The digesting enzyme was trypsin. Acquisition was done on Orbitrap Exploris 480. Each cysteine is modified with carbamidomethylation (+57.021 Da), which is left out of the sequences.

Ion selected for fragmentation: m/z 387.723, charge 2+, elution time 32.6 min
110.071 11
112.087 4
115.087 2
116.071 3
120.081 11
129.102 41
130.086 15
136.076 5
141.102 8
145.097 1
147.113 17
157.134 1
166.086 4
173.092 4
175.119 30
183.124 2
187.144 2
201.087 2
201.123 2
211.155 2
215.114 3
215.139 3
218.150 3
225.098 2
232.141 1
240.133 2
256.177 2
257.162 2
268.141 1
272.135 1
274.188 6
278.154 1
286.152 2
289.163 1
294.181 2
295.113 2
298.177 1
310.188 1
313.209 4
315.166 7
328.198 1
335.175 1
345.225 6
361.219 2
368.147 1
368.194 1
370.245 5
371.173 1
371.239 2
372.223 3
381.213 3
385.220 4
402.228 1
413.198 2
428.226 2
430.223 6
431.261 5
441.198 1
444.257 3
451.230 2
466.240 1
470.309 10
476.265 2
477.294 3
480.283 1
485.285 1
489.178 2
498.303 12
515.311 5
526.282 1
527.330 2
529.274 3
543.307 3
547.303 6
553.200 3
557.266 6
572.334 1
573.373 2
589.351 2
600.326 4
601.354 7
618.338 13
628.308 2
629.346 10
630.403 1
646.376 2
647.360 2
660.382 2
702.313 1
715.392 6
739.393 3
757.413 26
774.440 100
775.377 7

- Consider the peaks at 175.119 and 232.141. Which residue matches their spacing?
  The residue matching the gap of 57.022 is glycine (G), residue mass 57.021.

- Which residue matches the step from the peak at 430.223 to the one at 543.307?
  A residue mass of 113.084, that of leucine or isoleucine (L/I), matches the observed gap of 113.084.

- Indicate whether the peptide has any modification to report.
  No, nothing to report.

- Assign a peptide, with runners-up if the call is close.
  RAAMIGR [confident, 99%]

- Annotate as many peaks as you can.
  112.09 (immonium R-NH3), 175.12 (y1), 215.11 (y2-NH3), 232.14 (y2), 328.20 (y3-NH3), 345.23 (y3), 402.23 (a4), 413.20 (b4-NH3), 430.22 (b4), 476.27 (y4), 515.31 (a5), 526.28 (b5-NH3), 543.31 (b5), 547.30 (y5), 572.33 (a6), 600.33 (b6), 618.34 (y6), 774.44 (precursor)

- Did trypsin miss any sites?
  1 missed, following R1.

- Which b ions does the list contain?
  b4, b5 and b6.

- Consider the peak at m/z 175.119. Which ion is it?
  m/z 175.119 is assigned as y1, that is, the last residue (R), charge 1+.

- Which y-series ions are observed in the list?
  y1, y2, y3, y4, y5 and y6.